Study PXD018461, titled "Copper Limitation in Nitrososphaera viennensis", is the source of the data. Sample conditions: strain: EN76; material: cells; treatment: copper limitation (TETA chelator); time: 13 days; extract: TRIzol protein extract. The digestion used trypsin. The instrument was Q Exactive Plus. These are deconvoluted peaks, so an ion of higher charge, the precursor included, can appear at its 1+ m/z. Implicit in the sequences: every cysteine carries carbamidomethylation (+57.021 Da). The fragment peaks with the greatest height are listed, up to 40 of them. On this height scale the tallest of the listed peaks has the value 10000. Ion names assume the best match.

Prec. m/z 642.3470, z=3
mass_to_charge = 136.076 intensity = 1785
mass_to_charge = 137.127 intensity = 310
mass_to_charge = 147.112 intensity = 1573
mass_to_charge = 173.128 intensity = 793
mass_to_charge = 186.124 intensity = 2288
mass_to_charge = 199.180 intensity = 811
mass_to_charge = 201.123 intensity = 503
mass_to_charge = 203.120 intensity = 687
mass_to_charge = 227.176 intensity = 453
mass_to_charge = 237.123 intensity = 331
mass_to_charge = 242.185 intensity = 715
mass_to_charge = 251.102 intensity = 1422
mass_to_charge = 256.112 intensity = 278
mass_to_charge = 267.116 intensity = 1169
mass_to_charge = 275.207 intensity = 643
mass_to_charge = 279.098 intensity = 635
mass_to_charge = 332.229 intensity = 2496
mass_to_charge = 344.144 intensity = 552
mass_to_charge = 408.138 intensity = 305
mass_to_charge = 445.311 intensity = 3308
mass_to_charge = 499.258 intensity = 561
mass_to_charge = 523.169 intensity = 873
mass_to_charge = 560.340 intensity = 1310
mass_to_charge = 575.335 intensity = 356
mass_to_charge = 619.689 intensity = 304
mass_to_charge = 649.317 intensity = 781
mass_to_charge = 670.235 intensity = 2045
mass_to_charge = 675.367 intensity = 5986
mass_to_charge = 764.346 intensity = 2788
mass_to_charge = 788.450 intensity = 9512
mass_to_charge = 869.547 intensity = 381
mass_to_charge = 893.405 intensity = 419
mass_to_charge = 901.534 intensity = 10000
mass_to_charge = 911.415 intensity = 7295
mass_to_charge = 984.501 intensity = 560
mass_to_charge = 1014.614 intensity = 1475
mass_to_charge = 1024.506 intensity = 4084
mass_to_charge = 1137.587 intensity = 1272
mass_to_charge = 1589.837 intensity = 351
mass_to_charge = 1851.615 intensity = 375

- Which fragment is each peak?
  * 136.076 = imm Y
* 147.112 = y1
* 186.124 = int(GK)
* 199.180 = int(IL-CO)
* 227.176 = int(IL)
* 242.185 = b2
* 251.102 = int(DY-CO)
* 275.207 = y2
* 279.098 = int(DY)
* 332.229 = y3
* 344.144 = int(LDD)
* 408.138 = int(DYE)
* 445.311 = y4
* 523.169 = int(DYED)
* 560.340 = y5
* 649.317 = b5
* 675.367 = y6
* 764.346 = b6
* 788.450 = y7
* 893.405 = b7-H2O
* 901.534 = y8
* 911.415 = b7
* 1014.614 = y9
* 1024.506 = b8
* 1137.587 = b9

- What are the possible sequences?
  LKDYEDFILLDDIGKK [0.99]